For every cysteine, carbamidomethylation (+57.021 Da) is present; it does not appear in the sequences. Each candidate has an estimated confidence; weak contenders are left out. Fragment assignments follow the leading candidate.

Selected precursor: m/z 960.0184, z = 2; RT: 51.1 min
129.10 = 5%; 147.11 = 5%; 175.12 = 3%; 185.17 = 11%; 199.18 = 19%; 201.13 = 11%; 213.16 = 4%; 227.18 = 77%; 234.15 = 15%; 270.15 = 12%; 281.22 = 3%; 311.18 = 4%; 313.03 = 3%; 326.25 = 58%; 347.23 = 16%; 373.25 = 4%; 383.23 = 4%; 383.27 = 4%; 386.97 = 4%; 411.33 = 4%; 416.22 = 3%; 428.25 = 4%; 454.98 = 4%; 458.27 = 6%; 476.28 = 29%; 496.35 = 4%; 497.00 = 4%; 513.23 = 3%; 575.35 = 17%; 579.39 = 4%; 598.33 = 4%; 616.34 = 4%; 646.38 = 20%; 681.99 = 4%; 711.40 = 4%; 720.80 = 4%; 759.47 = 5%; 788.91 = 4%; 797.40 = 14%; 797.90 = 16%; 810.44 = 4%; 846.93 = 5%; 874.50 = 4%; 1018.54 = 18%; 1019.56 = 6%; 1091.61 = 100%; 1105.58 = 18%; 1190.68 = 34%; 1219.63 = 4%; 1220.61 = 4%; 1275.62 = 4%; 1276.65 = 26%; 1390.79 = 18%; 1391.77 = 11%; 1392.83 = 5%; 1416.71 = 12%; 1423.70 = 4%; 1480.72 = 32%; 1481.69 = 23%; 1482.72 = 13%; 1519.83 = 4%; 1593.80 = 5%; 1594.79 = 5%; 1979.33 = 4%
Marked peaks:
  147.11 y1 +K
  234.15 y2 +S
  347.23 y3 +L
  476.28 y4 +E
  575.35 y5 +V
  646.38 y6 +A
  759.47 y7 +I
  874.50 y8 +D
  1018.54 y10 +GS
  1105.58 y11 +S
  1219.63 y12 +N
  1276.65 y13 +G
  1423.70 y14 +M[+15.9949]
  1480.72 y15 +G
  1593.80 y16 +I
  797.40 y16++
  846.93 y17++ +V
  227.18 b2 +IL
  326.25 b3 +V
  496.35 b5 +IG
  129.10 y1-H2O
  458.27 y4-H2O
  1416.71 y15-CH4SO
  579.39 b6-CH4SO
  199.18 a2
  185.17 int. LV-CO
  201.13 int. LS
  213.16 int. LV
  383.27 int. LVIG
  797.90 y16++ isotope
Interpretation: ILVIGM[+15.9949]GNSGSDIAVELSK
Confidence: near certain, 99%
Monoisotopic mass: 1918.0081 Da
Share of listed intensity explained: 59%
Bonds covered: 16 of 18
Protein match: Flavin-containing monooxygenase 2 (FMO2, Q99518)
Location: 187-205
Species: Homo sapiens
Observed mass: 1918.022 Da

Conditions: Source species: Homo sapiens. Digestion was done with trypsin. Dissociation method: HCD.